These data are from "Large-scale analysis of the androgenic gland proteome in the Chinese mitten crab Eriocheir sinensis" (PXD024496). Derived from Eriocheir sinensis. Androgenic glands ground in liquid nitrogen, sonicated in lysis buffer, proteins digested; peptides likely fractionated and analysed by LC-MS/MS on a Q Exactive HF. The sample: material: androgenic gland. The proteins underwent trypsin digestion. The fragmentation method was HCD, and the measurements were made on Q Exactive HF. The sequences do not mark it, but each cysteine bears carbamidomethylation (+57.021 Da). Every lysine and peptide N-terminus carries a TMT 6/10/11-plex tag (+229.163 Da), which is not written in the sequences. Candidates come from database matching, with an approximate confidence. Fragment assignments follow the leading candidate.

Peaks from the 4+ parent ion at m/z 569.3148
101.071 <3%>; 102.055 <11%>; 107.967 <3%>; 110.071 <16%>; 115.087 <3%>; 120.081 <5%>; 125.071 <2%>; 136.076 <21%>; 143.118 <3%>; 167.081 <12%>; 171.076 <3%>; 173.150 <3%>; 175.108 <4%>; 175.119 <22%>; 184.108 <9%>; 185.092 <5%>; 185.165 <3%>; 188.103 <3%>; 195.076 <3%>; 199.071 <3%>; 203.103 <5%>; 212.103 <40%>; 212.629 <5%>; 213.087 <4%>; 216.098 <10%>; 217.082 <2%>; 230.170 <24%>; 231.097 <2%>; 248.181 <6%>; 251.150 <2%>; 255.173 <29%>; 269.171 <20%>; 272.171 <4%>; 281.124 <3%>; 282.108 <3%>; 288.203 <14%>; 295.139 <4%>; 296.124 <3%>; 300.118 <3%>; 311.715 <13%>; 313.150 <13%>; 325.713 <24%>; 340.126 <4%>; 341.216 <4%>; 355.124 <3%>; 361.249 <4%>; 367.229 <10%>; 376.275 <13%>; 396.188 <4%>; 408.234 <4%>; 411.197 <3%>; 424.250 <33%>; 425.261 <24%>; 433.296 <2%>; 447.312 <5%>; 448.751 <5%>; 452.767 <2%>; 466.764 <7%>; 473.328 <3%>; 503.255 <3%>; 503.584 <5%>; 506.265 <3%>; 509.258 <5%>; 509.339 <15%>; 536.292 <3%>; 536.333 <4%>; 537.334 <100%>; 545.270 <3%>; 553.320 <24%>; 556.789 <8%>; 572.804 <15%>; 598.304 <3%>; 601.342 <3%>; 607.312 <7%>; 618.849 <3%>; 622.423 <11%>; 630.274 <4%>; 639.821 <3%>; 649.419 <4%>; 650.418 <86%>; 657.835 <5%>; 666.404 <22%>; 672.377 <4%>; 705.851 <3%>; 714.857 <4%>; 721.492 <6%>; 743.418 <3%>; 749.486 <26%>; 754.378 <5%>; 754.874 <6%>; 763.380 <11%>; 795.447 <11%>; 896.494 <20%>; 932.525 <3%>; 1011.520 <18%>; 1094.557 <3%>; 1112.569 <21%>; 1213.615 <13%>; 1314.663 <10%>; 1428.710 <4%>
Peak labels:
175.119  y1
288.203  y2
425.261  y3
553.320  y4
666.404  y5
795.447  y6
896.494  y7
448.751  y7(2+)
1011.520  y8
506.265  y8(2+)
1112.569  y9
556.789  y9(2+)
1213.615  y10
607.312  y10(2+)
1314.663  y11
657.835  y11(2+)
1428.710  y12
714.857  y12(2+)
763.380  y13(2+)
509.258  y13(3+)
367.229  b1
424.250  b2
212.629  b2(2+)
537.334  b3
269.171  b3(2+)
650.418  b4
325.713  b4(2+)
749.486  b5
408.234  y3-17
536.292  y4-17
1094.557  y9-18
598.304  y10-18(2+)
705.851  y12-18(2+)
754.378  y13-18(2+)
754.874  y13-17(2+)
509.339  a3
622.423  a4
721.492  a5
175.108  internal-TT-28
184.108  internal-PN-28
185.092  internal-TT-18
188.103  internal-NT-28
199.071  internal-TD-18
203.103  internal-TT
212.103  internal-PN
213.087  internal-TE-18
216.098  internal-NT
217.082  internal-TD
231.097  internal-TE
251.150  internal-HL
295.139  internal-PNT-18
313.150  internal-PNT
630.274  internal-PNTTTD
101.071  Q immonium
102.055  E immonium
110.071  H immonium
230.170  tag ion
Likeliest peptide: HGLLVPNTTTDTELQHLR
ID confidence: 99%
Mods: only the fixed ones
Formula: C96[13C]4H165N28[15N]O31
Mass error: -1.3 ppm
Share of listed intensity explained: 77%
Backbone bonds with an ion: 17 of 17
Measured neutral mass: 2273.230 Da